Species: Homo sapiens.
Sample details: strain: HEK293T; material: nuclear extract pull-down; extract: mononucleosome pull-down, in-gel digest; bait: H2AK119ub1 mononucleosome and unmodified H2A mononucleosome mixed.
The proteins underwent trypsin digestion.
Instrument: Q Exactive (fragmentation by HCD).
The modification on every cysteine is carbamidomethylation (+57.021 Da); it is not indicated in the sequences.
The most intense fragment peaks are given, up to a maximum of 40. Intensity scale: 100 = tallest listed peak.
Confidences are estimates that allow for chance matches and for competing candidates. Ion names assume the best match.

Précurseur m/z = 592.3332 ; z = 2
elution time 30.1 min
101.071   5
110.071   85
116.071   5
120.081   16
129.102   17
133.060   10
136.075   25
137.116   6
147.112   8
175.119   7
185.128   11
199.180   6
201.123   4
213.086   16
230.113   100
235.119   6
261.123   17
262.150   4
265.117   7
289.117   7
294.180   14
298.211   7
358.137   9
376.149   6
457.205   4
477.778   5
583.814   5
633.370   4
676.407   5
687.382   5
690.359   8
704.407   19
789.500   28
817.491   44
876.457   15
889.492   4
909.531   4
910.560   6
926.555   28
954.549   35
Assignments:
- 133.06: y1 +N
- 230.11: y2 +P
- 633.37: b5
- 704.41: b6 +A
- 817.49: b7 +L
- 954.55: b8 +H
- 477.78: b8^2
- 213.09: y2-17
- 687.38: b6-17
- 789.50: a7
- 926.56: a8
- 583.81: p-17^2
- 185.13: LA internal
- 201.12: SL internal
- 235.12: HP internal
- 298.21: LAL internal
- 110.07: imm(H)
- 136.08: imm(Y)
Candidate: RLYSLALHPN - high
Modifications: none
Theoretical neutral mass: 1182.6509 Da
From protein: DNA-dependent protein kinase catalytic subunit (PRKDC, P78527)
Organism: Homo sapiens